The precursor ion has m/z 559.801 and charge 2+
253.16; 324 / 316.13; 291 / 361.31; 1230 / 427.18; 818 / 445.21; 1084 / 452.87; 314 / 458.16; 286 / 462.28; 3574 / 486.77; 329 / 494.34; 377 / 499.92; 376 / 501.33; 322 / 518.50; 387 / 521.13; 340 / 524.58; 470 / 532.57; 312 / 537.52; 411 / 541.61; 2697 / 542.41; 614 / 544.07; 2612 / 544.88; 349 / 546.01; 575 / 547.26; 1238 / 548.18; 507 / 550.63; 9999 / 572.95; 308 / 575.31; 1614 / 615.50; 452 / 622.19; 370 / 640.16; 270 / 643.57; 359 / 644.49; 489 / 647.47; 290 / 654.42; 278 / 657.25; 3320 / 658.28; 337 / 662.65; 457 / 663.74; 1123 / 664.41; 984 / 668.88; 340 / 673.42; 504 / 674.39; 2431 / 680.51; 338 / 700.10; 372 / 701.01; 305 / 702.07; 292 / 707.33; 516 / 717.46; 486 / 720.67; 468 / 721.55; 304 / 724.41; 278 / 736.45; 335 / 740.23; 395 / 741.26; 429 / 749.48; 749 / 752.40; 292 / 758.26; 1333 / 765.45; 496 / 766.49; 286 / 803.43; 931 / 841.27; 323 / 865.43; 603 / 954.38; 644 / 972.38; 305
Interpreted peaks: 361.31 y3, 462.28 y4, 575.31 y5, 674.39 y6, 803.43 y7, 316.13 b3, 544.07 b5, 657.25 b6, 758.26 b7, 972.38 b9, 427.18 b4-H2O, 740.23 b7-H2O, 841.27 b8-H2O, 954.38 b9-H2O, 445.21 y4-NH3 or b4, 550.63 p-H2O²⁺, 544.88 b5 isotope, 658.28 b6 isotope
Sequences that fit: {"[+42.0106]-GDTEVLTTLK": "99%"}
Modified residues: acetylation on the N-terminus | Chemical formula: C48H83N11O19 | Cleavages seen: 6 of 9 | Protein match: small monomeric GTPase (CGI_10022399, K1QWE5) | Observed mass: 1117.587 Da | Residues the ladder does not order: G1-T3, T8-L9

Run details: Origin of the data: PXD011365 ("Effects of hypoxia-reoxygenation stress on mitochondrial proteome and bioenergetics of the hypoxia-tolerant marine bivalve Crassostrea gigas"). In terms of species, the sample is from Magallana gigas. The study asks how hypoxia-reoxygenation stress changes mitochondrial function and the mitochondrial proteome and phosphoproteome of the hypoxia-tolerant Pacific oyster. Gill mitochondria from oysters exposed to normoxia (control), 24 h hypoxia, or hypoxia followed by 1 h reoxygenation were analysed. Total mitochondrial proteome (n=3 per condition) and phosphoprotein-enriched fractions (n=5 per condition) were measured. Sample details: material: gill mitochondria; extract: phosphoprotein-enriched mitochondrial proteins. Enzymatic digestion was performed using trypsin. Fragmentation was done with CID. Fragment m/z values are accurate only to about 0.5.